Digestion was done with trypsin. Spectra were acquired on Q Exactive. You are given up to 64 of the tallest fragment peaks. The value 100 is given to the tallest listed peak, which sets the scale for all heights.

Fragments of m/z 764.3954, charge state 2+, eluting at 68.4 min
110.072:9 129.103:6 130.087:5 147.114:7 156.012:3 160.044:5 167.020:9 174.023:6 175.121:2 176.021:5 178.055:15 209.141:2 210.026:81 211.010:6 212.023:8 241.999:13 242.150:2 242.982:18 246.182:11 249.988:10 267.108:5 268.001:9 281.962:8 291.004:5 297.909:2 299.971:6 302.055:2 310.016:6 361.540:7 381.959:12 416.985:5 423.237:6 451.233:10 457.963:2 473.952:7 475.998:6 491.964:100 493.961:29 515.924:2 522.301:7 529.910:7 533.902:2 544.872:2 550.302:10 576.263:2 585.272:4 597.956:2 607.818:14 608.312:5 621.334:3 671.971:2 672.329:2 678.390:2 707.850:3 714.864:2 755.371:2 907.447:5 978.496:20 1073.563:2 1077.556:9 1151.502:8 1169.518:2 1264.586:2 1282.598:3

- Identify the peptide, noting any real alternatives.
  LAEHVANDSMTIVK
Assignment confidence: near certain
Also possible: n/a

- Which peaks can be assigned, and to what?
  110.072 Imm-H, 129.103 y1-H2O, 130.087 y1-NH3, 147.114 y1, 246.182 y2, 423.237 a4, 451.233 b4, 550.302 b5, 576.263 b11-H2O 2+, 585.272 b11 2+, 607.818 y11 2+, 621.334 b6, 672.329 y12 2+, 678.390 y6, 707.850 y13 2+, 907.447 y8, 978.496 y9, 1077.556 y10, 1151.502 b11-H2O, 1169.518 b11, 1264.586 b12-H2O, 1282.598 b12

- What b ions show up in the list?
  b4, b5, b6, b11 and b12.